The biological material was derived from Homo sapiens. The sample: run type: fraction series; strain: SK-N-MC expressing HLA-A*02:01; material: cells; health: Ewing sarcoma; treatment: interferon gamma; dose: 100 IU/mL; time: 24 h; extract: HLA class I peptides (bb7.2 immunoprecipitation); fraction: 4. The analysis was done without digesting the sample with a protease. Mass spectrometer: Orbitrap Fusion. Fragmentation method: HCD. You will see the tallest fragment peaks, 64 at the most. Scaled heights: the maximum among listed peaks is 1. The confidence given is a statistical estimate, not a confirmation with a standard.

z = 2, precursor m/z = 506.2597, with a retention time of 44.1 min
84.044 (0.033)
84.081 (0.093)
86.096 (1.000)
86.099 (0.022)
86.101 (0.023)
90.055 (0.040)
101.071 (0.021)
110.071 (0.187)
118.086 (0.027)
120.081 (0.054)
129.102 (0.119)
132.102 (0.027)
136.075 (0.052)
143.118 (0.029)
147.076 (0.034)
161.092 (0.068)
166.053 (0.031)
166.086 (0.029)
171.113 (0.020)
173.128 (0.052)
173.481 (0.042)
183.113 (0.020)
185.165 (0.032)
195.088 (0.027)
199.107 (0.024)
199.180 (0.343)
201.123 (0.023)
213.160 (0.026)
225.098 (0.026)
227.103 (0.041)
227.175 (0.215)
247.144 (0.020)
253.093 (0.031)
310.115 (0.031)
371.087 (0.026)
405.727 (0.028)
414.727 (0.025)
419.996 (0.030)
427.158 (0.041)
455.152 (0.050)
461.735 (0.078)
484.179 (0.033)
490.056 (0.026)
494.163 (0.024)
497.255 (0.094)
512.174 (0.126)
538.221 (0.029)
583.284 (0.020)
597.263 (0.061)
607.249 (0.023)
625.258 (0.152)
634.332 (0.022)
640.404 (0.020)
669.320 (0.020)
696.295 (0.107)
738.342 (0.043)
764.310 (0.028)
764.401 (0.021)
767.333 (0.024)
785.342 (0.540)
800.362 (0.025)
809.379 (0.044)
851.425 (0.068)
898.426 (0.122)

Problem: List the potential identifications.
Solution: ILSDDHGLAA 99%

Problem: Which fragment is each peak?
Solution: 86.10 imm(L/I), 90.06 y1, 110.07 imm(H), 143.12 int(GL-CO), 161.09 y2, 171.11 int(GL), 173.13 int(LS-CO), 183.11 int(LS-H2O), 195.09 int(HG), 199.18 a2, 201.12 int(LS), 225.10 int(DH-CO), 227.18 b2, 253.09 int(DH), 310.12 int(DHG), 455.15 int(SDDH), 461.74 b9^2, 497.26 parent-H2O^2, 583.28 y6, 738.34 b7, 767.33 y8-H2O, 785.34 y8, 851.43 b8, 898.43 y9

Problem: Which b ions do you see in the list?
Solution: b2, b7, b8 and b9.

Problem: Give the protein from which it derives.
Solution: Ubiquinol-cytochrome c reductase complex assembly factor 1 (UQCC1, Q9NVA1), residues 219 to 228.

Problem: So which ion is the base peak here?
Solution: That peak, m/z 86.096, is imm(L/I): the immonium ion of leucine or isoleucine.

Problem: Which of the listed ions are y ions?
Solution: y1, y2, y6, y8 and y9.